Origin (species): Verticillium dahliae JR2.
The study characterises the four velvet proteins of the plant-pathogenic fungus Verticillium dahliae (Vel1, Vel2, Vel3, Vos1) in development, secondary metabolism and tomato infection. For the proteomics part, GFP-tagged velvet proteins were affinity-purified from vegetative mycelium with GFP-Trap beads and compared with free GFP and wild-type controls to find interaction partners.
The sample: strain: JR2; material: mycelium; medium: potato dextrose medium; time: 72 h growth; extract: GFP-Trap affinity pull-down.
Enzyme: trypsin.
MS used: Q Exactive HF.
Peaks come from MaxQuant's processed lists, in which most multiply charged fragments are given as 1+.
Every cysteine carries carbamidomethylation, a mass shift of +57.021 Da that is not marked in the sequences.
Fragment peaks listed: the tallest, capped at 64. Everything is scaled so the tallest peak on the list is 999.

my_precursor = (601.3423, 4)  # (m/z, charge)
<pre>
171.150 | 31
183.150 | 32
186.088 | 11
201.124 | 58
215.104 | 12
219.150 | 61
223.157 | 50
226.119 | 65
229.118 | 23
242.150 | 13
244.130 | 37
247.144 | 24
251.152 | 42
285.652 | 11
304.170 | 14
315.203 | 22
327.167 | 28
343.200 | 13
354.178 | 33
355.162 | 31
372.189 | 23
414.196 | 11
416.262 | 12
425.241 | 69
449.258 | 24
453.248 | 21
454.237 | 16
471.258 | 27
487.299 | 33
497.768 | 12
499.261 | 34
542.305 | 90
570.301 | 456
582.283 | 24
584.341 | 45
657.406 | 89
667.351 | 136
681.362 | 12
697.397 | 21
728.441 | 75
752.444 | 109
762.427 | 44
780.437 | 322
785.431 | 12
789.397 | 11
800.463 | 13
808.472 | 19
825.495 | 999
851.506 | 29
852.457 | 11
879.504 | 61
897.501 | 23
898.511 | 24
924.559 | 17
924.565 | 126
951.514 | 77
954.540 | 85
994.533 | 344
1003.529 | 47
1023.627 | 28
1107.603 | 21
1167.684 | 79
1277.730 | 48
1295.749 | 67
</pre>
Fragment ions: {"487.30": "y4", "657.41": "y6", "728.44": "y7", "825.50": "y8", "924.57": "y9", "1023.63": "y10", "1167.68": "y12", "584.34": "y12^2", "1295.75": "y13", "762.43": "y15^2", "499.26": "b5", "570.30": "b6", "285.65": "b6^2", "667.35": "b7", "780.44": "b8", "879.50": "b9", "994.53": "b10", "497.77": "b10^2", "1107.60": "b11", "808.47": "y8-NH3", "1277.73": "y13-H2O", "681.36": "b14-H2O^2", "542.31": "a6", "752.44": "a8", "851.51": "a9", "186.09": "int. QG", "201.12": "int. IS", "215.10": "int. VD", "226.12": "int. GAP", "229.12": "int. DI", "242.15": "int. IQ", "244.13": "int. GSV", "327.17": "int. TGAP", "372.19": "int. QGSV", "414.20": "int. DIQG", "425.24": "int. PIVD"}
Peptide: RPSTGAPIVDIQGSVVPAGISRPK
ID confidence: 99%
Competing matches: -
Mods: none; Molecular formula: C105H180N32O32; Theoretical neutral mass: 2401.3441 Da; Precursor error: -1.7 ppm; Backbone bonds with an ion: 14 of 23; Residues the ladder does not order: R1-G5, G13-S14, G19-I20, S21-K24